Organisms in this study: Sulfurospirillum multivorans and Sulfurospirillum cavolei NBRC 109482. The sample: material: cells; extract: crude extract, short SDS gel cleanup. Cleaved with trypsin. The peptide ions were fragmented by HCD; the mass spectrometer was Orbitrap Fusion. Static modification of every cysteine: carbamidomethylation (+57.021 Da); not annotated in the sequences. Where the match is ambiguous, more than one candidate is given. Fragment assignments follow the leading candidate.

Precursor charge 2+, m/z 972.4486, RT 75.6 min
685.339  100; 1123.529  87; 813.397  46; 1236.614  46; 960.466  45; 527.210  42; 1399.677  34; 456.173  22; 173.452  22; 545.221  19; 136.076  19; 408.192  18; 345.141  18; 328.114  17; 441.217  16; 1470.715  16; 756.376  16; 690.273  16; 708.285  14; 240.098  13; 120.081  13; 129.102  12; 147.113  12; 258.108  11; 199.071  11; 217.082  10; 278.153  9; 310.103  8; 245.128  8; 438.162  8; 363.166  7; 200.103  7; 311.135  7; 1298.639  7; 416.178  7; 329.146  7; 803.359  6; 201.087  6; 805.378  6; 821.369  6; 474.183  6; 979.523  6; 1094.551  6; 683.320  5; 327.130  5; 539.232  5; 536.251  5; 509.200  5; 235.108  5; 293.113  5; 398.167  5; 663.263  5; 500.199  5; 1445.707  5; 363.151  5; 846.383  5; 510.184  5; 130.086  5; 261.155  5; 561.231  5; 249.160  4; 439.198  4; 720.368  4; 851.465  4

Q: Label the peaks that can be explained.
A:
- y1+, 147.113
- y2+, 278.153
- y3+, 441.217
- y5+, 685.339
- y6+, 756.376
- y7+, 813.397
- y8+, 960.466
- y9+, 1123.529
- y10+, 1236.614
- y11+, 1399.677
- y12+, 1470.715
- b2+, 217.082
- b4+, 474.183
- b5+, 545.221
- b6+, 708.285
- b7+, 821.369
- y1-H2O+, 129.102
- y1-NH3+, 130.086
- b2-H2O+, 199.071
- b3-H2O+, 328.114
- b4-H2O+, 456.173
- b5-H2O+, 527.210
- b6-H2O+, 690.273
- b7-H2O+, 803.359
- QA internal, 200.103
- AY internal, 235.108
- EQ-H2O internal, 240.098
- PF internal, 245.128
- EQ internal, 258.108
- EQA-H2O internal, 311.135
- SEQ-H2O internal, 327.130
- EQA internal, 329.146
- SEQ internal, 345.141
- QAY internal, 363.166
- PFY internal, 408.192
- SEQA internal, 416.178
- YFGA internal, 439.198
- PFYM internal, 539.232
- imm. F, 120.081
- imm. Y, 136.076

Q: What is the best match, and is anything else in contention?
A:
1. ESEQAYIYFGAPFYMK: confident

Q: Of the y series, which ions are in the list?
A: y1, y2, y3, y5, y6, y7, y8, y9, y10, y11 and y12.

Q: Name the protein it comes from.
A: Zinc protease-like protein (SMUL_1087, A0AA86DXR4, Sulfurospirillum multivorans), residues 237 to 252.